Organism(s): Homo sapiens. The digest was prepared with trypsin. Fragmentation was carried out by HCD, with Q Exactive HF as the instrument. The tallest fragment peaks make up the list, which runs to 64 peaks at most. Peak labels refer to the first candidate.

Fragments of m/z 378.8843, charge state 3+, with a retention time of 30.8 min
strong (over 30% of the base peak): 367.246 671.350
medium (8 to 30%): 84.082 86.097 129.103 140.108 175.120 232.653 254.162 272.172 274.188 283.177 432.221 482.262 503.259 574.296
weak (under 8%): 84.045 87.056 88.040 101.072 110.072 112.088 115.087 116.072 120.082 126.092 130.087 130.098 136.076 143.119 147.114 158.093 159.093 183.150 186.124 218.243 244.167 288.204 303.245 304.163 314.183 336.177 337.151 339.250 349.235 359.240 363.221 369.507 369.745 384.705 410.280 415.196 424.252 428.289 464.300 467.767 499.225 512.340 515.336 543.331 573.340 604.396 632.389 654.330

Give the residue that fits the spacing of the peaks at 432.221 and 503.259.
The residue matching the gap of 71.038 is alanine (A), residue mass 71.037.

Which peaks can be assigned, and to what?
175.120  y1
304.163  y2
432.221  y3
503.259  y4
574.296  y5
671.350  y6
336.177  y6(2+)
384.705  y7(2+)
254.162  b2
367.246  b3
464.300  b4
232.653  b4(2+)
632.389  b6
158.093  y1-NH3
415.196  y3-NH3
349.235  b3-H2O
272.172  b5-H2O(2+)
339.250  a3
604.396  a6
84.045  immonium E-H2O
86.097  immonium L/I
101.072  immonium Q
112.088  immonium R-NH3

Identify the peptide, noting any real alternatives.
RPLPPAAQER
Assignment confidence: high

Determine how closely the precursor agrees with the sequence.
The theoretical value, m/z 378.8841, yields a relative error of +0.5 ppm.

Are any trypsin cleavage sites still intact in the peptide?
There are none.